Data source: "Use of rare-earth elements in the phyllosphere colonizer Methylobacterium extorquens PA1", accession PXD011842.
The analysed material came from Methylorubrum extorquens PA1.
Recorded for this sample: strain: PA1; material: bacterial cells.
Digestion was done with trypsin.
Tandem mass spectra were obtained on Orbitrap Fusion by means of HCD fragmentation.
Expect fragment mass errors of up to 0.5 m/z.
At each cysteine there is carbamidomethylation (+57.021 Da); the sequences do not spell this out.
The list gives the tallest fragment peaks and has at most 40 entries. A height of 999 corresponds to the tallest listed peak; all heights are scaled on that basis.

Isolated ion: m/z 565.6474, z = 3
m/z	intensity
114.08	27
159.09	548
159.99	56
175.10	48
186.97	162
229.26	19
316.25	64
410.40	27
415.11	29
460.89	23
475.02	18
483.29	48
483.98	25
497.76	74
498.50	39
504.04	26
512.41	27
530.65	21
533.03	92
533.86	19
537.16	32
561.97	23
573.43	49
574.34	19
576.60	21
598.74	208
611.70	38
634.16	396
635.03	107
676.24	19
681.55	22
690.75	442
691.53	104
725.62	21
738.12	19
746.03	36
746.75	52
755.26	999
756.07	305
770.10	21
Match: SVELAMVHRVPTTVR
Estimated probability: 90%
Modified residues: none; Formula: C73H127N23O21S; Precursor mass error: -5.5 ppm; Bonds covered: 8 of 14; Observed mass: 1693.920 Da; Order taken from the database: S1-V2, V7-R9, P11-V14
Peaks accounted for: 175.10 is y1, 573.43 is y5, 533.03 is y9 2+, 598.74 is y10 2+, 634.16 is y11 2+, 690.75 is y12 2+, 755.26 is y13 2+, 186.97 is b2, 316.25 is b3, 512.41 is b9 2+, 561.97 is b10 2+, 159.09 is a2, 574.34 is y5 13C